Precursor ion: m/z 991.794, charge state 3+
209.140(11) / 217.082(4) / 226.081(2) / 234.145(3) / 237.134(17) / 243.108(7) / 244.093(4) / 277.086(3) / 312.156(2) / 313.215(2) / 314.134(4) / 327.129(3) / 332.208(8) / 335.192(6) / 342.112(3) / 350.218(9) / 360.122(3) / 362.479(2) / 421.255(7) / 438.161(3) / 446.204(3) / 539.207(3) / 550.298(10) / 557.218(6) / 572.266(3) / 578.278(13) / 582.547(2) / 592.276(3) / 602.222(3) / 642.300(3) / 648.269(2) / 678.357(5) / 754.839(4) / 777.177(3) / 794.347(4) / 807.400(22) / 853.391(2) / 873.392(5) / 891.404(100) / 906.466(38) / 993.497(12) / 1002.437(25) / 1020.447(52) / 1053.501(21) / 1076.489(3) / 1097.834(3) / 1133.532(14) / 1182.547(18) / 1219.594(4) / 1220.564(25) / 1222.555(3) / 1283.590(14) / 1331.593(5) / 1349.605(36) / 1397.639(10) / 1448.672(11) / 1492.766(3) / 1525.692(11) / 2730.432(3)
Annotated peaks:
* 209.140 = a2
* 217.082 = internal ES
* 226.081 = internal EN-H2O
* 234.145 = y2
* 237.134 = b2
* 243.108 = internal NQ
* 244.093 = internal EN
* 277.086 = internal M[Oxidation]E
* 314.134 = internal EPS
* 332.208 = b3-H2O
* 335.192 = y3
* 350.218 = b3
* 421.255 = b4
* 446.204 = y8++
* 550.298 = b5
* 557.218 = internal PSENE
* 578.278 = y5
* 642.300 = b11++
* 678.357 = b6
* 754.839 = b13-NH3++
* 794.347 = y7
* 807.400 = b7
* 873.392 = y8-H2O
* 891.404 = y8
* 906.466 = b8
* 1002.437 = y9-H2O
* 1020.447 = y9
* 1053.501 = b9
* 1133.532 = y10
* 1182.547 = b10
* 1219.594 = b11-CH4SO
* 1220.564 = y11
* 1283.590 = b11
* 1331.593 = y12-H2O
* 1349.605 = y12
* 1397.639 = b12
* 1448.672 = y13
* 1525.692 = b13
Putative peptide: HVIAEQEVM[Oxidation]ETNQVESIEPSENETSK - 0.99
Molecular formula: C122H197N33O51S; Backbone bonds with an ion: 21 of 25; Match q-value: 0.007; Neutral mass: 2972.360 Da; Stretches of unproven order: H1-V2, S20-E21, N22-E23, S25-K26

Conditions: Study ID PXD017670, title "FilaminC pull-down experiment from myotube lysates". Sample conditions: organism: Mus musculus; strain: C2 myotubes; material: myotube lysate pull-down eluate (gel band). The peptides result from digestion with trypsin. Data were collected on Q Exactive. Fragments with a clear isotope pattern were recalculated as singly charged ions.